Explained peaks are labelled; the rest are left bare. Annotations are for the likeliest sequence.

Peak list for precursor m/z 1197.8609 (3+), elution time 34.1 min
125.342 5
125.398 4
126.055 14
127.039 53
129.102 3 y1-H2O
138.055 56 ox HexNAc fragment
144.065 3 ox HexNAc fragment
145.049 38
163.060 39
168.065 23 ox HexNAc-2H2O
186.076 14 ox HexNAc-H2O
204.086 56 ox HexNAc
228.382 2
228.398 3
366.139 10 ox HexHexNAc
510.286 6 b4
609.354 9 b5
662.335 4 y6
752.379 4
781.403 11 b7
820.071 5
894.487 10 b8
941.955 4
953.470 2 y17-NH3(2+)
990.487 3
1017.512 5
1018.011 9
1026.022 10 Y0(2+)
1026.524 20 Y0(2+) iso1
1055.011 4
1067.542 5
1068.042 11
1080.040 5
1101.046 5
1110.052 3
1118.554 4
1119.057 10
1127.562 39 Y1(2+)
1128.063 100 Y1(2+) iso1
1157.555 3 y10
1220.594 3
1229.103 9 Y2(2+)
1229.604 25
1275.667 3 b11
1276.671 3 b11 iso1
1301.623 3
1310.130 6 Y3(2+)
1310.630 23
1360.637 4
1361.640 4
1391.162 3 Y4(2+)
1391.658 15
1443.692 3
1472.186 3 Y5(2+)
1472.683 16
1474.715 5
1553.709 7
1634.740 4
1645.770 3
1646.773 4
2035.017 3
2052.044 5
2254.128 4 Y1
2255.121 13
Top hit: KMIHVGDLPFHN(+1540.53)GTEVEK
Confidence in the match: 90%
Next best: none
Monoisotopic mass: 3590.5591 Da
Precursor error: +0.5 ppm
Share of listed intensity explained: 53%
Observed mass: 3590.561 Da
Order not shown by the fragments: K1-H4, G6-D7, P9-H11, G13-K18

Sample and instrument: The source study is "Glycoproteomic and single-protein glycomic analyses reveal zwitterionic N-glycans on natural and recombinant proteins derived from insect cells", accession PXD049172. Organisms in this study: Spodoptera frugiperda and Trichoplusia ni. Qualitative glycoproteomic survey of the native N-glycoproteome of insect cell lines used for recombinant protein production, looking for non-human glycan features such as phosphorylcholine and glucuronic acid. Whole-cell tryptic digests were enriched for glycopeptides by ion-pairing HILIC, and individual fractions were analysed by LC-MS/MS. These runs are fractions of a single pooled Sf9 sample. Recorded for this sample: strain: Sf9; material: whole cell lysate; medium: IPL-41 medium without additives; time: 4 days; extract: tryptic glycopeptides, IP-HILIC enriched; fraction: IP-HILIC fraction 35. Proteolytic enzyme: trypsin. Instrument for these spectra: Orbitrap Exploris 480.